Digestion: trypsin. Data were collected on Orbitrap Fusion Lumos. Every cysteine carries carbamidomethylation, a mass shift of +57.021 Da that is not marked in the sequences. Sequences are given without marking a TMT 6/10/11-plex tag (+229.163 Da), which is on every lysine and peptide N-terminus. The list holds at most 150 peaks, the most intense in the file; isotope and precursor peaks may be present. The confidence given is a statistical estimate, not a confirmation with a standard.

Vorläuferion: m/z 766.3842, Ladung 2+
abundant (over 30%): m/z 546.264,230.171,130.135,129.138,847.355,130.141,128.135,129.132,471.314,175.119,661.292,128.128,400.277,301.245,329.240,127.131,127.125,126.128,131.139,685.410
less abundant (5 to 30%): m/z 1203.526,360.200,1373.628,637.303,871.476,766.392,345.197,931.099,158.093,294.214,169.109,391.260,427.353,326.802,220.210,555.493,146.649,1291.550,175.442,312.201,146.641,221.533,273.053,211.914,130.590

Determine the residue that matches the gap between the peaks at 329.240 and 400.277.
The difference is 71.037, which corresponds to alanine (A), residue mass 71.037.

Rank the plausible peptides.
VAAVDADDGENAR
Est. probability: 99%

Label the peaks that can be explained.
126.128 reporter ion | 127.125 reporter ion | 127.131 reporter ion | 128.128 reporter ion | 128.135 reporter ion | 129.132 reporter ion | 129.138 reporter ion | 130.135 reporter ion | 130.141 reporter ion | 131.139 reporter ion | 158.093 y1-NH3 | 175.119 y1 | 230.171 whole tag | 301.245 a1 | 329.240 b1 | 360.200 y3 | 400.277 b2 | 471.314 b3 | 546.264 y5 | 661.292 y6 | 685.410 b5 | 847.355 y8 | 871.476 b7 | 1203.526 y12

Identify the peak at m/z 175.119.
m/z 175.119 is identified as y1, representing the last residue (R), charge 1+.